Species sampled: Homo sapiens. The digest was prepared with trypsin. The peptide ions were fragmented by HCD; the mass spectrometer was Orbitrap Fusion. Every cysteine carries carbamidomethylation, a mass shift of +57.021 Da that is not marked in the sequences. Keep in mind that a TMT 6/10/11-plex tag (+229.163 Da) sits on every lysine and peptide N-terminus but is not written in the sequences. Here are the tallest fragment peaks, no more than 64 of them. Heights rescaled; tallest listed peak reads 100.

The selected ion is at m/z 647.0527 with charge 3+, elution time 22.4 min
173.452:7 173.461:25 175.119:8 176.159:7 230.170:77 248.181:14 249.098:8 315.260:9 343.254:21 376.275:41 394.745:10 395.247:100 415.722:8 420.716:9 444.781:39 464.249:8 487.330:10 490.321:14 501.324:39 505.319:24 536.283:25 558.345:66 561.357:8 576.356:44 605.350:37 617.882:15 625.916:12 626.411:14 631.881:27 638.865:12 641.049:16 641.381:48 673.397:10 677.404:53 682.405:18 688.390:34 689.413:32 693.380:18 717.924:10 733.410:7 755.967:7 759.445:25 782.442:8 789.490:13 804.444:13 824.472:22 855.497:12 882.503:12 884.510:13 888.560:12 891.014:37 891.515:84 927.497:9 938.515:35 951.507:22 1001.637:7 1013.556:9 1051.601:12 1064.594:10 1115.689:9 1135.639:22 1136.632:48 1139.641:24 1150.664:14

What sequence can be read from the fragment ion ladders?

The precursor is at m/z 647.0527, its charge is 3+, and its neutral mass is 1938.136 Da.

y fragments, read from the C-terminus, starting with one water and one proton (19.018):
y1 376.275: +357.257 = K(+229.16)
y2 505.319: +129.044 = E
y3 576.356: +71.037 = A
y4 677.404: +101.048 = T
y5 824.472: +147.068 = F
y6 938.515: +114.043 = N
y7 1051.601: +113.086 = L/I
y8 1150.664: +99.063 = V
Remainder from the last y ion to MH+: 788.48 = a gap (residues unknown)

b series read N-terminus first; origin at a proton (1.007):
b(n) 789.490: +788.483 = a gap (residues unknown)
b(n) 888.560: +99.070 = V
b(n) 1001.637: +113.077 = L/I
b(n) 1115.689: +114.052 = N

Reading, N- to C-terminus: {788.483}VLNFTAEK (unresolved stretches are given as masses). L = Leu or Ile.

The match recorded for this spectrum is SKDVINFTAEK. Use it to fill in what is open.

The gap of 788.483 is [TMT6plex]-SK[TMT6plex]D, calculated 788.480.
The peptide's calculated mass is 1938.139 Da.

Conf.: confident, 99%
Annotation: 230.170 is whole tag, 376.275 is y(1), 395.247 is b(3)²⁺, 444.781 is b(4)²⁺, 501.324 is b(5)²⁺, 505.319 is y(2), 558.345 is b(6)²⁺, 576.356 is y(3), 631.881 is b(7)²⁺, 641.049 is precursor-H2O³⁺, 641.381 is precursor-NH3³⁺, 673.397 is b(8)-H2O²⁺, 677.404 is y(4), 682.405 is b(8)²⁺, 717.924 is b(9)²⁺, 782.442 is b(10)²⁺, 789.490 is b(3), 824.472 is y(5), 888.560 is b(4), 938.515 is y(6), 1001.637 is b(5), 1051.601 is y(7), 1115.689 is b(6), 1150.664 is y(8)